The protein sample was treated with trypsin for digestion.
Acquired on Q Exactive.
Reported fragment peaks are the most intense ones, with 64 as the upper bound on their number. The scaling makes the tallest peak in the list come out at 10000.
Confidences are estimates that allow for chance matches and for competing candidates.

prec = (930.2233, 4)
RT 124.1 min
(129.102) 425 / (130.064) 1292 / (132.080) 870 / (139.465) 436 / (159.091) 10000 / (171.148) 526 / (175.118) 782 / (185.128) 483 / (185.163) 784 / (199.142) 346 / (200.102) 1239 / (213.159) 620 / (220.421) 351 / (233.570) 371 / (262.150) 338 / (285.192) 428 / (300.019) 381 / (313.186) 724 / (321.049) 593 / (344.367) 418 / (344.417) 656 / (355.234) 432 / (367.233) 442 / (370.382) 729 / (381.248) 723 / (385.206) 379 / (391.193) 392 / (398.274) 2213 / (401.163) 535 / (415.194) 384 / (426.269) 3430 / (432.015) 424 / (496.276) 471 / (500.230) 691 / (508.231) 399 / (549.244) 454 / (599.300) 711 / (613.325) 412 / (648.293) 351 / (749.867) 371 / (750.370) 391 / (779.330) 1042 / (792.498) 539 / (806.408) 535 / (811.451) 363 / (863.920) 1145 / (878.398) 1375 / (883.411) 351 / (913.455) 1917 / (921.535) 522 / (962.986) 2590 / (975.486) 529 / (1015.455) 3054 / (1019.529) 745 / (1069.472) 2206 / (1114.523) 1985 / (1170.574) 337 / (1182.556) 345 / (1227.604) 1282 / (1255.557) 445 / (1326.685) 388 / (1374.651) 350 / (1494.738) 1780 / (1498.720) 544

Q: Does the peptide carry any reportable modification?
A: No modifications to list.

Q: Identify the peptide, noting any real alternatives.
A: {"AAGLLPLGVEGENSADWIVVDLGDVIVHVMQEESR": "very strong"}

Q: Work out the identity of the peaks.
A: 159.091 is W immonium | 171.148 is internal-VV-CO | 175.118 is y1 | 185.163 is internal-IV-CO | 199.142 is internal-VV | 200.102 is b3 | 213.159 is internal-IV | 262.150 is y2 | 285.192 is a4 | 313.186 is b4 | 355.234 is internal-AGLL | 367.233 is internal-PLGV | 381.248 is internal-GLLP | 385.206 is internal-VDLG | 391.193 is y3 | 398.274 is a5 | 401.163 is internal-DLGD | 415.194 is internal-DWI | 426.269 is b5 | 496.276 is internal-PLGVE | 508.231 is y8++ | 648.293 is y5 | 749.867 is y13++ | 750.370 is y13++ 13C | 779.330 is y6 | 792.498 is b9 | 806.408 is y14++ | 863.920 is y15++ | 878.398 is y7 | 913.455 is y16++ | 921.535 is b10 | 962.986 is y17++ | 1015.455 is y8 | 1019.529 is y18++ | 1114.523 is y9 | 1227.604 is y10 | 1326.685 is y11 | 1494.738 is b16 | 1498.720 is y13

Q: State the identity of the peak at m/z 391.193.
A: m/z 391.193 is due to y3, that is, the last 3 residues (ESR), charge 1+.

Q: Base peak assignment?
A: The m/z 159.091 peak is W immonium, meaning the immonium ion of tryptophan.